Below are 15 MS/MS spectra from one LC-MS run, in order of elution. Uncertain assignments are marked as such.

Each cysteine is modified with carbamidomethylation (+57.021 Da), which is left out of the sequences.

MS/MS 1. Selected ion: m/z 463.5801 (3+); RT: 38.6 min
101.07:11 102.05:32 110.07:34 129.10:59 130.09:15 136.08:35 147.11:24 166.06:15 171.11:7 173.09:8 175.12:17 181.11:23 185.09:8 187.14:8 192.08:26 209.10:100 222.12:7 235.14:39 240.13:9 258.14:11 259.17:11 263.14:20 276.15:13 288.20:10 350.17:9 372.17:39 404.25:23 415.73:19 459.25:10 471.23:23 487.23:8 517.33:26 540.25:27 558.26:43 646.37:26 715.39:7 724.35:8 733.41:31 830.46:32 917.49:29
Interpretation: unassigned
Observed mass: 1387.718 Da
Some peaks fit a peptide that may have been co-isolated: AHYVSPSEIKEK/3 at m/z 463.24, with y1+ 147.11, b2+ 209.10, y2+ 276.15, b3+ 372.17, y3+ 404.25, y4+ 517.33, b5+ 558.26, y5+ 646.37, y6+ 733.41, y7+ 830.46, y8+ 917.49

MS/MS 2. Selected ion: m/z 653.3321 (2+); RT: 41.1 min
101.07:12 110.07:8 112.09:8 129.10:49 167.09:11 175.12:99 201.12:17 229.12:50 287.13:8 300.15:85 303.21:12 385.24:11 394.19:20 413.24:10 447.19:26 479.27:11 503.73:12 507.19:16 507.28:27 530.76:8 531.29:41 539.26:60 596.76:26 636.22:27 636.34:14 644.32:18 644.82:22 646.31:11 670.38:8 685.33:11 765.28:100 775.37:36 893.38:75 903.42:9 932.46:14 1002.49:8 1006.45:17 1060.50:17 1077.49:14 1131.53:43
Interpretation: VEQFRDQVER
Posterior probability: 95%
Bond coverage: 6 of 9; Observed mass: 1304.650 Da; Order not fixed by the main ion series: V1-E2, Q3-R5
Fragment matches:
101.07 12 Imm-Q
110.07 8 unassigned
112.09 8 Imm-R-NH3
129.10 49 unassigned
167.09 11 unassigned
175.12 99 y1+
201.12 17 a2+
229.12 50 b2+
287.13 8 y2-NH3+
300.15 85 unassigned
303.21 12 unassigned
385.24 11 unassigned
394.19 20 unassigned
413.24 10 unassigned
447.19 26 unassigned
479.27 11 unassigned
503.73 12 unassigned
507.19 16 unassigned
507.28 27 unassigned
530.76 8 y8-NH3++
531.29 41 y4+
539.26 60 y8++
596.76 26 unassigned
636.22 27 unassigned
636.34 14 unassigned
644.32 18 parent-H2O++
644.82 22 parent-NH3++
646.31 11 y5+
670.38 8 unassigned
685.33 11 unassigned
765.28 100 unassigned
775.37 36 b6+
893.38 75 unassigned
903.42 9 b7+
932.46 14 y7-NH3+
1002.49 8 b8+
1006.45 17 unassigned
1060.50 17 y8-NH3+
1077.49 14 unassigned
1131.53 43 b9+
Likely interfering peptide: IDALKEEGCDR/2 at m/z 653.31, with b3+ 300.15, b4+ 413.24, y4+ 507.19, y6+ 765.28, y7+ 893.38, y8+ 1006.45, y9+ 1077.49

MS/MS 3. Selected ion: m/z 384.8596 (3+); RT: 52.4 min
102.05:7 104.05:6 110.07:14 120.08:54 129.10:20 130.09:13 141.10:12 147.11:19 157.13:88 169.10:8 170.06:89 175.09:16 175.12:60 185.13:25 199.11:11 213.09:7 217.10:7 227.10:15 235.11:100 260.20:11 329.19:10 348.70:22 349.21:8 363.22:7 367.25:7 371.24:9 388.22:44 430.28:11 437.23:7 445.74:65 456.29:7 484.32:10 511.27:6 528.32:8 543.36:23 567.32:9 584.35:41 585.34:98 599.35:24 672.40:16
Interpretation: DFDTETLRR
Posterior probability: 70%
Observed mass: 1151.557 Da
Fragment matches:
102.05 7 Imm-E
104.05 6 unassigned
110.07 14 unassigned
120.08 54 Imm-F
129.10 20 unassigned
130.09 13 unassigned
141.10 12 unassigned
147.11 19 unassigned
157.13 88 unassigned
169.10 8 unassigned
170.06 89 unassigned
175.09 16 unassigned
175.12 60 y1+
185.13 25 unassigned
199.11 11 unassigned
213.09 7 unassigned
217.10 7 unassigned
227.10 15 unassigned
235.11 100 a2+
260.20 11 unassigned
329.19 10 y5-NH3++
348.70 22 unassigned
349.21 8 unassigned
363.22 7 unassigned
367.25 7 unassigned
371.24 9 internal-TLR
388.22 44 y6++
430.28 11 unassigned
437.23 7 y7-NH3++
445.74 65 y7++
456.29 7 unassigned
484.32 10 unassigned
511.27 6 unassigned
528.32 8 y4-NH3+
543.36 23 unassigned
567.32 9 unassigned
584.35 41 unassigned
585.34 98 unassigned
599.35 24 unassigned
672.40 16 unassigned

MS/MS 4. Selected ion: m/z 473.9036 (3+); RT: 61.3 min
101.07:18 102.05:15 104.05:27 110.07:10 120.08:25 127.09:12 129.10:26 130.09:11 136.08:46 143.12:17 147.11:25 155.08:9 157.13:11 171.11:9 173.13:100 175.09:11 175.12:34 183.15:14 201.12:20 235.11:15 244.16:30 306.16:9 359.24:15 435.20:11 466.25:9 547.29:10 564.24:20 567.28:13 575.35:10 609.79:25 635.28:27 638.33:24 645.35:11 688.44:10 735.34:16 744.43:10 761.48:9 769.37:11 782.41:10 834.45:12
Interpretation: unassigned
Observed mass: 1418.689 Da

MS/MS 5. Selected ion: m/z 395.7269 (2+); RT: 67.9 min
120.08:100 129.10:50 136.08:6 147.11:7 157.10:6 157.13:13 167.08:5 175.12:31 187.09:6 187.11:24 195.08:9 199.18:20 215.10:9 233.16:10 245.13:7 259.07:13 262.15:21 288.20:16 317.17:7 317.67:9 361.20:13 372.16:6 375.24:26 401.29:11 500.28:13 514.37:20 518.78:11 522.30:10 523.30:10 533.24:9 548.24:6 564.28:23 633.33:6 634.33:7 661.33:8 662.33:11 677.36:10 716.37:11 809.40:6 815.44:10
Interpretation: no confident match
Observed mass: 789.439 Da

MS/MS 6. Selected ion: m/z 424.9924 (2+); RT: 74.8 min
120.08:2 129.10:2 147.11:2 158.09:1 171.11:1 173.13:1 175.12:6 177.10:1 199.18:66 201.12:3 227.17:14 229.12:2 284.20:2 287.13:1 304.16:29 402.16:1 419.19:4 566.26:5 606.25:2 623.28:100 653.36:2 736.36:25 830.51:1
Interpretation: none found
Observed mass: 847.970 Da
Some peaks fit a peptide that may have been co-isolated: LLGFDER/2 at m/z 425.23, with y1+ 175.12, b2+ 227.17, b3+ 284.20, y2+ 304.16, y3+ 419.19, y4+ 566.26, y5+ 623.28, y6+ 736.36

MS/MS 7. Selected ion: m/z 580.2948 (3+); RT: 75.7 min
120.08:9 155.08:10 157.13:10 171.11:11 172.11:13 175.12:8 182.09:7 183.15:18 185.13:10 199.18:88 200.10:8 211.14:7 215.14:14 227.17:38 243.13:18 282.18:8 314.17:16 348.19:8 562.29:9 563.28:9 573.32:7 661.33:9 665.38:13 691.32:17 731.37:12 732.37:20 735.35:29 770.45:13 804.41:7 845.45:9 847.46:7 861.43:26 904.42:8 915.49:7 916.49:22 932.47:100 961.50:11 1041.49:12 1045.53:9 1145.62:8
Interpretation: LGVPSMIHEQNAVMGR
Posterior probability: 65%
Alternatives: LGVPAM(+15.99)IHEQNAVMGR, probability 20%
More than one sequence is compatible with the scan.
Observed mass: 1737.863 Da
Fragment matches (best match):
120.08 9 unassigned
155.08 10 unassigned
157.13 10 unassigned
171.11 11 b2+
172.11 13 unassigned
175.12 8 y1+
182.09 7 y3++
183.15 18 unassigned
185.13 10 unassigned
199.18 88 unassigned
200.10 8 unassigned
211.14 7 unassigned
215.14 14 unassigned
227.17 38 unassigned
243.13 18 unassigned
282.18 8 unassigned
314.17 16 unassigned
348.19 8 unassigned
562.29 9 unassigned
563.28 9 unassigned
573.32 7 unassigned
661.33 9 unassigned
665.38 13 unassigned
691.32 17 unassigned
731.37 12 unassigned
732.37 20 unassigned
735.35 29 y13++
770.45 13 unassigned
804.41 7 unassigned
845.45 9 unassigned
847.46 7 unassigned
861.43 26 unassigned
904.42 8 y8+
915.49 7 unassigned
916.49 22 unassigned
932.47 100 unassigned
961.50 11 unassigned
1041.49 12 y9+
1045.53 9 unassigned
1145.62 8 unassigned
Likely interfering peptide: LIAGLEDVSGGK/2 at m/z 579.82, with b2+ 227.17, y4+ 348.19, y7+ 691.32, y8+ 804.41, y9+ 861.43, y10+ 932.47

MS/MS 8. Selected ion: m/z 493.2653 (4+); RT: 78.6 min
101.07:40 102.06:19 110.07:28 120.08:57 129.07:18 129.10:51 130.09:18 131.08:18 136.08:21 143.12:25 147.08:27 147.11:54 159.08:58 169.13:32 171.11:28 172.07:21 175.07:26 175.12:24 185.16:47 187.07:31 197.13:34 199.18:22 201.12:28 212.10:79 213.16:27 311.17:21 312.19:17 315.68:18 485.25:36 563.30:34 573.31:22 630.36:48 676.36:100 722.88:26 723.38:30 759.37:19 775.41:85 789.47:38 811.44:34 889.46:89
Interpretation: NGLQIGEIAGHLHPSATVR
Posterior probability: 75%
Observed mass: 1969.032 Da
Fragment matches:
101.07 40 Imm-Q
102.06 19 Imm-E
110.07 28 Imm-H
120.08 57 unassigned
129.07 18 unassigned
129.10 51 unassigned
130.09 18 unassigned
131.08 18 unassigned
136.08 21 unassigned
143.12 25 unassigned
147.08 27 unassigned
147.11 54 unassigned
159.08 58 unassigned
169.13 32 unassigned
171.11 28 unassigned
172.07 21 b2+
175.07 26 unassigned
175.12 24 y1+
185.16 47 unassigned
187.07 31 unassigned
197.13 34 unassigned
199.18 22 unassigned
201.12 28 unassigned
212.10 79 unassigned
213.16 27 unassigned
311.17 21 unassigned
312.19 17 unassigned
315.68 18 y6++
485.25 36 unassigned
563.30 34 unassigned
573.31 22 y11++
630.36 48 y6+
676.36 100 unassigned
722.88 26 y14++
723.38 30 y14++ 13C
759.37 19 unassigned
775.41 85 unassigned
789.47 38 unassigned
811.44 34 unassigned
889.46 89 unassigned

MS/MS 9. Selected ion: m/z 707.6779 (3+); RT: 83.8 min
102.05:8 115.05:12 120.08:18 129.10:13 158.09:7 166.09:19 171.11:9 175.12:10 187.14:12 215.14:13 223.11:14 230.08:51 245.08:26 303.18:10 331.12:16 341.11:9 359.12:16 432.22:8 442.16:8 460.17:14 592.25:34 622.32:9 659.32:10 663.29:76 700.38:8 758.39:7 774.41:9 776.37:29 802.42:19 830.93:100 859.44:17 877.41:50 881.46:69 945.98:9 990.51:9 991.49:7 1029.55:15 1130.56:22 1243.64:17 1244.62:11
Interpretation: unknown
Observed mass: 2120.012 Da

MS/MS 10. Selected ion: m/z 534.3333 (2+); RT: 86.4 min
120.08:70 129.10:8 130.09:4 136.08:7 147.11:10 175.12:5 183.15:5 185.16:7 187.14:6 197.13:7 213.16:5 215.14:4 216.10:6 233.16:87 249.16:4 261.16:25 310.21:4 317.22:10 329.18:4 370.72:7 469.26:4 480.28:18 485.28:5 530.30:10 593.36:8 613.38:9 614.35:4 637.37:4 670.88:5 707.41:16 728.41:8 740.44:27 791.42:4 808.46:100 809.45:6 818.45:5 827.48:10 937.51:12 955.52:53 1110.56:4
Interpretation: LTLPIGGAAVR
Posterior probability: 70%
Observed mass: 1066.652 Da
Fragment matches:
120.08 70 unassigned
129.10 8 unassigned
130.09 4 unassigned
136.08 7 unassigned
147.11 10 unassigned
175.12 5 y1+
183.15 5 unassigned
185.16 7 unassigned
187.14 6 a2+
197.13 7 b2-H2O+
213.16 5 unassigned
215.14 4 b2+
216.10 6 unassigned
233.16 87 unassigned
249.16 4 unassigned
261.16 25 unassigned
310.21 4 b3-H2O+
317.22 10 unassigned
329.18 4 unassigned
370.72 7 y8++
469.26 4 unassigned
480.28 18 unassigned
485.28 5 unassigned
530.30 10 y6+
593.36 8 unassigned
613.38 9 unassigned
614.35 4 unassigned
637.37 4 unassigned
670.88 5 unassigned
707.41 16 unassigned
728.41 8 unassigned
740.44 27 y8+
791.42 4 unassigned
808.46 100 unassigned
809.45 6 unassigned
818.45 5 unassigned
827.48 10 unassigned
937.51 12 unassigned
955.52 53 unassigned
1110.56 4 unassigned
Likely interfering peptide: IFTNIYGLK/2 at m/z 534.81, with y1+ 147.11, b2+ 261.16, y3+ 317.22, y4+ 480.28, y5+ 593.36, y6+ 707.41, y7+ 808.46, y8+ 955.52

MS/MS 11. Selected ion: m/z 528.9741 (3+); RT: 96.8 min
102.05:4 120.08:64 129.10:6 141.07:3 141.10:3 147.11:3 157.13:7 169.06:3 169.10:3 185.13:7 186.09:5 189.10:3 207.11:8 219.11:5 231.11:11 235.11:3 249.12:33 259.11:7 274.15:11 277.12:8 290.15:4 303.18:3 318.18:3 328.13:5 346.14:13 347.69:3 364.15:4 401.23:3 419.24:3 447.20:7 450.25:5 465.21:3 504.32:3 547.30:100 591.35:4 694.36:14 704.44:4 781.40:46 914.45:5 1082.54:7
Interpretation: ANPKIEEVLSPIFK
Posterior probability: 80%
Observed mass: 1583.900 Da
Fragment matches:
102.05 4 Imm-E
120.08 64 Imm-F
129.10 6 y1-H2O+
141.07 3 unassigned
141.10 3 unassigned
147.11 3 y1+
157.13 7 unassigned
169.06 3 b2-NH3+
169.10 3 unassigned
185.13 7 unassigned
186.09 5 b2+
189.10 3 unassigned
207.11 8 unassigned
219.11 5 unassigned
231.11 11 unassigned
235.11 3 unassigned
249.12 33 unassigned
259.11 7 unassigned
274.15 11 unassigned
277.12 8 unassigned
290.15 4 unassigned
303.18 3 unassigned
318.18 3 b6-H2O++
328.13 5 unassigned
346.14 13 unassigned
347.69 3 unassigned
364.15 4 unassigned
401.23 3 unassigned
419.24 3 unassigned
447.20 7 unassigned
450.25 5 unassigned
465.21 3 unassigned
504.32 3 y4+
547.30 100 unassigned
591.35 4 y5+
694.36 14 unassigned
704.44 4 y6+
781.40 46 unassigned
914.45 5 unassigned
1082.54 7 unassigned
Likely interfering peptide: EFSFPFRQ/2 at m/z 529.26, with b2+ 277.12, y2+ 303.18, b3+ 364.15, y3+ 450.25, y4+ 547.30, y5+ 694.36, y6+ 781.40

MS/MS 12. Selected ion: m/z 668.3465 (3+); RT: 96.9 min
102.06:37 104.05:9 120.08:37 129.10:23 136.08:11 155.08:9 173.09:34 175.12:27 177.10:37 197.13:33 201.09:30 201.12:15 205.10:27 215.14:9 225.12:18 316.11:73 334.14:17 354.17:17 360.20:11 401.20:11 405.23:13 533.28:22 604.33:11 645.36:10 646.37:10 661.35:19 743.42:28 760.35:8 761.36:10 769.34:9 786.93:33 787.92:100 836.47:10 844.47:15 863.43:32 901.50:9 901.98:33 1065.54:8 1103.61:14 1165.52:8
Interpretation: AEDLPYRPCVGVMILNR
Posterior probability: 90%
Bond coverage: 5 of 16; Observed mass: 2002.018 Da; Order not fixed by the main ion series: A1-E2, P5-V12, M13-N16
Fragment matches:
102.06 37 Imm-E
104.05 9 Imm-M
120.08 37 unassigned
129.10 23 unassigned
136.08 11 Imm-Y
155.08 9 unassigned
173.09 34 a2+
175.12 27 y1+
177.10 37 unassigned
197.13 33 unassigned
201.09 30 b2+
201.12 15 unassigned
205.10 27 unassigned
215.14 9 unassigned
225.12 18 unassigned
316.11 73 b3+
334.14 17 unassigned
354.17 17 unassigned
360.20 11 unassigned
401.20 11 unassigned
405.23 13 unassigned
533.28 22 unassigned
604.33 11 unassigned
645.36 10 unassigned
646.37 10 y5+
661.35 19 unassigned
743.42 28 unassigned
760.35 8 unassigned
761.36 10 unassigned
769.34 9 unassigned
786.93 33 unassigned
787.92 100 y13++
836.47 10 unassigned
844.47 15 y14++
863.43 32 unassigned
901.50 9 unassigned
901.98 33 y15++
1065.54 8 unassigned
1103.61 14 unassigned
1165.52 8 unassigned

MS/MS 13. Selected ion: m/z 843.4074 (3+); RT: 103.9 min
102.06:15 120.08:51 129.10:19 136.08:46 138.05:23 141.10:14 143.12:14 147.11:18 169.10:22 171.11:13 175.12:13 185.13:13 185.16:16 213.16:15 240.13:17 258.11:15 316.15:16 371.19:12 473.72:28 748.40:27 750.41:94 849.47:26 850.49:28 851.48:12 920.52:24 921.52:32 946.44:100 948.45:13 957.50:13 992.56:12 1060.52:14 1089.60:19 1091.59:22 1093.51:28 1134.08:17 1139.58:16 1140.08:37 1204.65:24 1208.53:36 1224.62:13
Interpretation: IVSQTSNLGGYSIDFPTQENAMR
Posterior probability: 45%
Alternatives: IVSQTSNLGGYTVDFPTQENAMR, probability 45%
More than one sequence is compatible with the scan.
Observed mass: 2527.200 Da
Fragment matches (best match):
102.06 15 Imm-E
120.08 51 Imm-F
129.10 19 unassigned
136.08 46 Imm-Y
138.05 23 unassigned
141.10 14 unassigned
143.12 14 unassigned
147.11 18 unassigned
169.10 22 unassigned
171.11 13 unassigned
175.12 13 y1+
185.13 13 unassigned
185.16 16 a2+
213.16 15 b2+
240.13 17 unassigned
258.11 15 unassigned
316.15 16 internal-SID
371.19 12 unassigned
473.72 28 y8++
748.40 27 unassigned
750.41 94 unassigned
849.47 26 unassigned
850.49 28 unassigned
851.48 12 unassigned
920.52 24 unassigned
921.52 32 unassigned
946.44 100 y8+
948.45 13 unassigned
957.50 13 b10+
992.56 12 unassigned
1060.52 14 unassigned
1089.60 19 unassigned
1091.59 22 unassigned
1093.51 28 y9+
1134.08 17 unassigned
1139.58 16 unassigned
1140.08 37 unassigned
1204.65 24 unassigned
1208.53 36 y10+
1224.62 13 unassigned

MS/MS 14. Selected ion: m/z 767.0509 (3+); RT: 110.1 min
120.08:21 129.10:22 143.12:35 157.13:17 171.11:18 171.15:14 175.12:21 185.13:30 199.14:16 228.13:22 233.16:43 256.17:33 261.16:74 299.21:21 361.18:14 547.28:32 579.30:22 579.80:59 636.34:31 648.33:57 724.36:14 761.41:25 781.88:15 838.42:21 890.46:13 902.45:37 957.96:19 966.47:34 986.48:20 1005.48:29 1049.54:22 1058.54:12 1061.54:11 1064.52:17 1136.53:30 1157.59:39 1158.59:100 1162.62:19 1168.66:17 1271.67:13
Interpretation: not identified
Observed mass: 2298.131 Da
Some peaks fit a peptide that may have been co-isolated: GLGVAEVSHQAIMDELTSVADR/3 at m/z 766.72, with b2+ 171.11, y1+ 175.12, b3+ 228.13, y3+ 361.18, y5+ 547.28, y6+ 648.33, y7+ 761.41, y8+ 890.46, y9+ 1005.48, b11+ 1049.54, y10+ 1136.53, b12+ 1162.62

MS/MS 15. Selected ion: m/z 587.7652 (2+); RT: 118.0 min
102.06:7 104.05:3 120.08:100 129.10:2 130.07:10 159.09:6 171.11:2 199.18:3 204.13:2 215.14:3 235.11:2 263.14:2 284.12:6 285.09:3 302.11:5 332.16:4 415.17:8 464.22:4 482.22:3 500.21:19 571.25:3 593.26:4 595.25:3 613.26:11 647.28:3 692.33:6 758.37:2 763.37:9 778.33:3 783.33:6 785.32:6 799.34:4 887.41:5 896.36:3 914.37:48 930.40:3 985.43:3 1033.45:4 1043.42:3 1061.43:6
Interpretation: no reliable match
Observed mass: 1173.516 Da
Some peaks fit a peptide that may have been co-isolated: M(+15.99)IAPSLEEIAVEMEGK/3 at m/z 588.29, with y2+ 204.13, b3+ 332.16, y4+ 464.22, y5+ 593.26, y6+ 692.33, b7+ 758.37, y7+ 763.37, b8+ 887.41

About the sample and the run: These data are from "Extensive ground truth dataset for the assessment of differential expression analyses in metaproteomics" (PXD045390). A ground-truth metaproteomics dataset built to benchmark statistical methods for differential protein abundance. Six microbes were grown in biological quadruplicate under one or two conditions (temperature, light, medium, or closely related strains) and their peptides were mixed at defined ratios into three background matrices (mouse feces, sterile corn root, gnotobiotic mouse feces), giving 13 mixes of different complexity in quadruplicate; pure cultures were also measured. Protein cleavage by trypsin. Instrument: Orbitrap Exploris 480, HCD.